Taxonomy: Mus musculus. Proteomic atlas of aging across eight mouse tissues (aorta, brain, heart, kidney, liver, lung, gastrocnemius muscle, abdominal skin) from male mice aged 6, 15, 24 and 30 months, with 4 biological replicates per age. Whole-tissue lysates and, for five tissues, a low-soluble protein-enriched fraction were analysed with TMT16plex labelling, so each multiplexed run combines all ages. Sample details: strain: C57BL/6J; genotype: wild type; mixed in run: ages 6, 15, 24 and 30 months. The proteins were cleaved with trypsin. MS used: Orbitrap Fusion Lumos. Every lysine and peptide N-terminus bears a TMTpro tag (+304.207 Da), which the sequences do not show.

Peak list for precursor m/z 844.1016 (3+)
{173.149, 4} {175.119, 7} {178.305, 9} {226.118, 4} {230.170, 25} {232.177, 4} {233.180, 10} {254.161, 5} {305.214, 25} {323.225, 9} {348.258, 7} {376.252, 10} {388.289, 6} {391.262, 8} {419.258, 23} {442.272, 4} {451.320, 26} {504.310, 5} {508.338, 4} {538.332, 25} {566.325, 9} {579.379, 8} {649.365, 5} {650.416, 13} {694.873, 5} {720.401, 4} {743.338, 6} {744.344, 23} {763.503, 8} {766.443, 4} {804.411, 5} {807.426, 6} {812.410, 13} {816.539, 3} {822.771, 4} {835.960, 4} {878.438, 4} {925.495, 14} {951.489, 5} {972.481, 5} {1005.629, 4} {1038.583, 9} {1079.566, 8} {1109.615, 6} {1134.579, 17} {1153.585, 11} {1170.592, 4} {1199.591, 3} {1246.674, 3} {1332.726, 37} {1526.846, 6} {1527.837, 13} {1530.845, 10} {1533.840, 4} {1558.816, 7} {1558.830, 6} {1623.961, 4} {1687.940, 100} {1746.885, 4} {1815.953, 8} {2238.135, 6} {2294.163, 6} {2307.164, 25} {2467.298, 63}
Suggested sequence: NFM(+15.99)ASTPEPRPSEWEK
Assignment confidence: almost certain, 99%
Competing matches: none close
Calculated monoisotopic mass: 2529.2819 Da; Precursor error: +0.4 ppm; Share of listed intensity explained: 29%; Backbone bonds with an ion: 8 of 15; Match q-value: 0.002; Taxon: Mus musculus; Measured neutral mass: 2529.283 Da
Fragment assignments:
1332.726,y8
451.320,y1
538.332,a2
305.214,tag ion
419.258,b1
1134.579,b8-CH4SO
566.325,b2
391.262,a1
1079.566,y6
1558.816,y10
972.481,b6
649.365,b3-CH4SO
720.401,b4-CH4SO
1746.885,y12
822.771,parent-CH4SO(3+)
766.443,y3